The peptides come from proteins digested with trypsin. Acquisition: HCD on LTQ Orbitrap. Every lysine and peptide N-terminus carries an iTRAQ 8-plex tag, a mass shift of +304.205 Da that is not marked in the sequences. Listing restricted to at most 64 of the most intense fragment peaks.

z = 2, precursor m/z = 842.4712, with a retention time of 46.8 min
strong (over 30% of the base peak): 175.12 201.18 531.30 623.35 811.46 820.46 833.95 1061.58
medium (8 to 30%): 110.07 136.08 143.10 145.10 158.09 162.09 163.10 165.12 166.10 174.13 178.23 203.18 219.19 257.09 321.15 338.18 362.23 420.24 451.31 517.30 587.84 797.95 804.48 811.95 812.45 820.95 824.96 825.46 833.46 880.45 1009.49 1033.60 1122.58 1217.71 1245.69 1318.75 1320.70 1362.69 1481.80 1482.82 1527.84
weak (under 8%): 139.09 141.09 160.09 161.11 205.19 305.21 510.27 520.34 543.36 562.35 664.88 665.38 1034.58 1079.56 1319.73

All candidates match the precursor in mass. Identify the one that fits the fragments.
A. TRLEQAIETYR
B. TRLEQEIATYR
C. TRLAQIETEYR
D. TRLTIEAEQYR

(B)

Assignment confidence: 99%
Fragment matches: y1 = 175.12 | y2 = 338.18 | y4 = 510.27 | y5 = 623.35 | y7 = 880.45 | y8 = 1009.49 | y9 = 1122.58 | b2 = 562.35 | b4 = 804.48 | b6 = 1061.58 | b6^2+ = 531.30 | b7^2+ = 587.84 | b8 = 1245.69 | y1-17 = 158.09 | y2-17 = 321.15 | b9-18^2+ = 664.88 | b9-17^2+ = 665.38 | a8 = 1217.71 | parent-18^2+ = 833.46 | parent-17^2+ = 833.95 | immonium Y = 136.08 | tag ion = 305.21